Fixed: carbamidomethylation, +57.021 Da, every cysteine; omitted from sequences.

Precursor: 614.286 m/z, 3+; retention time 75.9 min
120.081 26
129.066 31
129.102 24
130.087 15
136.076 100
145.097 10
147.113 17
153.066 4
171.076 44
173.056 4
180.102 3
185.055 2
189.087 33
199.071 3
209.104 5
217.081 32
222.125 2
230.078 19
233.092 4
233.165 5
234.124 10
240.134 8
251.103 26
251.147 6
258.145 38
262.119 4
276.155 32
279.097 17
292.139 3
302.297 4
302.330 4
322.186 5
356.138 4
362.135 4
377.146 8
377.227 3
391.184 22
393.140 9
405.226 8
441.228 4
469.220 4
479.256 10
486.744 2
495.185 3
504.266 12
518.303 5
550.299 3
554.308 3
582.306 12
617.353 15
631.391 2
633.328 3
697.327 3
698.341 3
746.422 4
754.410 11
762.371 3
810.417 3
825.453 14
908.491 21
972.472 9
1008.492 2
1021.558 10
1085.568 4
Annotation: 120.081 [imm. F], 129.102 [y1-H2O+], 130.087 [y1-NH3+], 136.076 [imm. Y], 147.113 [y1+], 189.087 [a2+], 199.071 [b2-H2O+], 209.104 [int AH], 217.081 [b2+], 230.078 [int DN], 234.124 [int NF-CO], 251.103 [int DY-CO], 258.145 [y2-H2O+], 262.119 [int NF], 276.155 [y2+], 279.097 [int DY], 322.186 [int AHL], 356.138 [int M[+15.9949]AH], 362.135 [b3-H2O+], 377.146 [int DNF], 391.184 [y3+], 393.140 [int YDN], 469.220 [int LM[+15.9949]AH], 486.744 [y8++], 504.266 [y4+], 617.353 [y5+], 754.410 [y6+], 825.453 [y7+], 972.472 [y8+], 1085.568 [y9+]
Plausible peptides:
1) TDYDNFLM[+15.9949]AHLIN[+0.9840]EK: 0.99
Theoretical neutral mass: 1839.8349 Da; Bond coverage: 10 of 14; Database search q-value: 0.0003; Stretches of unproven order: T1-D2, Y3-F6

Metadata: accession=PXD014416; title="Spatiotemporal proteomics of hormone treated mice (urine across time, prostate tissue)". The sample originates from Mus musculus. Experimental condition: material: urine; treatment: untreated (before hormone pellet); time: 0 weeks. The sample was digested using trypsin. Instrument: Q Exactive; fragmentation: HCD.